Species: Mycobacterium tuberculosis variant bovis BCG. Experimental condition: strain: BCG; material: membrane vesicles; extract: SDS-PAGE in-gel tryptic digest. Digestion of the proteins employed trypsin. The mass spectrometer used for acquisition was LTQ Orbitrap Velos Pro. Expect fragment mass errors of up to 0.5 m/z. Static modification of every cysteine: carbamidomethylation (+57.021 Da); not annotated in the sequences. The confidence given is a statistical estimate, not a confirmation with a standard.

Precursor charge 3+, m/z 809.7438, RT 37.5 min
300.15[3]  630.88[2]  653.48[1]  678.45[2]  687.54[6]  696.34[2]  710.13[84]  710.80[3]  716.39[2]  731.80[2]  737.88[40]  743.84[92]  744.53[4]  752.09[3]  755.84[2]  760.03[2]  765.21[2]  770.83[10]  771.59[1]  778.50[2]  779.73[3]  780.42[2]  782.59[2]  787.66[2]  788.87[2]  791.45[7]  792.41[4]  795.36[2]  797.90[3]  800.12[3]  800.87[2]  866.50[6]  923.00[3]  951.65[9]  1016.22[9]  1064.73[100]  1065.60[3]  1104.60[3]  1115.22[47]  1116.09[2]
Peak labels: [(1104.60, "y(9)"), (687.54, "y(11)^2+"), (752.09, "y(12)^2+"), (866.50, "y(14)^2+"), (923.00, "y(15)^2+"), (951.65, "y(16)^2+"), (1016.22, "y(17)^2+"), (1064.73, "y(18)^2+"), (710.13, "y(18)^3+"), (1115.22, "y(19)^2+"), (743.84, "y(19)^3+"), (300.15, "b(3)"), (710.80, "b(13)^2+"), (737.88, "y(19)-18^3+"), (770.83, "y(20)-18^3+")]
Candidate peptides:
1) VVTPEGINDELRPWMTMSVPR [near certain, 99%]
Modified residues: none | Calculated mass: 2426.2086 Da | Share of listed intensity explained: 87% | Bond coverage: 10 of 20 | Observed mass: 2426.210 Da | Residues the ladder does not order: N8-D9, L11-R12, W14-R21